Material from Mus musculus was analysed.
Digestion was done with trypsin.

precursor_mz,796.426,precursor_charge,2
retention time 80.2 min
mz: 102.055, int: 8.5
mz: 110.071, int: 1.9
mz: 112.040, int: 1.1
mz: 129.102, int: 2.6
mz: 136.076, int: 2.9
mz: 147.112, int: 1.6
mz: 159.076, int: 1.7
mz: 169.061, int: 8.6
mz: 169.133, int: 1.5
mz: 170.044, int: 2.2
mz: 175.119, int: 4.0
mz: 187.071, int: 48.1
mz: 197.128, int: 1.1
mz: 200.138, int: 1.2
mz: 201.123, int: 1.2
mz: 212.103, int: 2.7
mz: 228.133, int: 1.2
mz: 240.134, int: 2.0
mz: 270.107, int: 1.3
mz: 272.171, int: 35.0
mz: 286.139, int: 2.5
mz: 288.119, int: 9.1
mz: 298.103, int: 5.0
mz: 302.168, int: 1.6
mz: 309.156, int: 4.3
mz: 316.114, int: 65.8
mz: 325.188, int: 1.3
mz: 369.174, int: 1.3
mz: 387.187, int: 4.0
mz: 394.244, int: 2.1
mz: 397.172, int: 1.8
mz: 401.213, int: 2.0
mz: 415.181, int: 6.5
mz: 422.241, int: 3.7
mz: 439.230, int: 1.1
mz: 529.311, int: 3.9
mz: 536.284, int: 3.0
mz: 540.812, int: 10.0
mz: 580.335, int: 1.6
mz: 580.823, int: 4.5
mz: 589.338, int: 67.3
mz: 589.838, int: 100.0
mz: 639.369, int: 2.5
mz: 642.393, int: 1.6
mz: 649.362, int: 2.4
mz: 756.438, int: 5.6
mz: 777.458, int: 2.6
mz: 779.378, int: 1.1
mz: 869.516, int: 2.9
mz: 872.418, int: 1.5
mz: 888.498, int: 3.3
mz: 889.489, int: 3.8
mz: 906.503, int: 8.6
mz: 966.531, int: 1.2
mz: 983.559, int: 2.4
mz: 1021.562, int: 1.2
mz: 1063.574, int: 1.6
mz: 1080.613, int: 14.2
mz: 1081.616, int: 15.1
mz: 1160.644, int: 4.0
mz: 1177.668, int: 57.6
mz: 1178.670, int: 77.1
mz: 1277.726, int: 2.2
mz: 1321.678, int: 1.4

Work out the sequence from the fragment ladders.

Converting the precursor at m/z 796.426 (2+) to neutral mass gives 1590.837 Da.

y fragments, read from the C-terminus, starting with one water and one proton (19.018):
y1 175.119: +156.101 = R
y2 272.171: +97.052 = P
y3 401.213: +129.042 = E
y4 529.311: +128.098 = K
y5 642.393: +113.082 = L/I
y6 756.438: +114.045 = N
y7 869.516: +113.078 = L/I
y8 983.559: +114.043 = N
y9 1080.613: +97.054 = P
y10 1177.668: +97.055 = P
Remaining mass between the last y ion and MH+: 414.18 = residues not identified by this step

The b ions, taken from the N-terminus, build up from a proton (1.007):
b? 187.071: +186.064 = tentatively W, or A + D, or E + G, order unknown
b? 316.114: +129.043 = E
b? 415.181: +99.067 = V

Partial sequence: [186.064 Da]EVPPNLNLKEPR. Each L may be isoleucine.

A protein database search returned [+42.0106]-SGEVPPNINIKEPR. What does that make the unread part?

Gap 186.064 -> [+42.0106]-SG (186.064)
Total: 1590.837 Da calculated, 1590.837 Da from the precursor.

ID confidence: very high
Peak labels:
175.119,y1 +R
272.171,y2 +P
401.213,y3 +E
529.311,y4 +K
642.393,y5 +I
756.438,y6 +N
869.516,y7 +I
983.559,y8 +N
1080.613,y9 +P
540.812,y9²⁺
1177.668,y10 +P
589.338,y10²⁺
187.071,b2 +[+42.0106]-SG
316.114,b3 +E
415.181,b4 +V
966.531,y8-NH3
1160.644,y10-NH3
580.335,y10-H2O²⁺
580.823,y10-NH3²⁺
169.061,b2-H2O
298.103,b3-H2O
397.172,b4-H2O
102.055,a1
159.076,a2
288.119,a3
387.187,a4
169.133,internal VP-CO
197.128,internal VP
200.138,internal NI-CO
212.103,internal PN
228.133,internal NI
286.139,internal GEV
309.156,internal PPN
325.188,internal PNI
422.241,internal PPNI
439.230,internal PNIN
536.284,internal PPNIN
649.362,internal PPNINI
1081.616,y9 M+1
1178.670,y10 M+1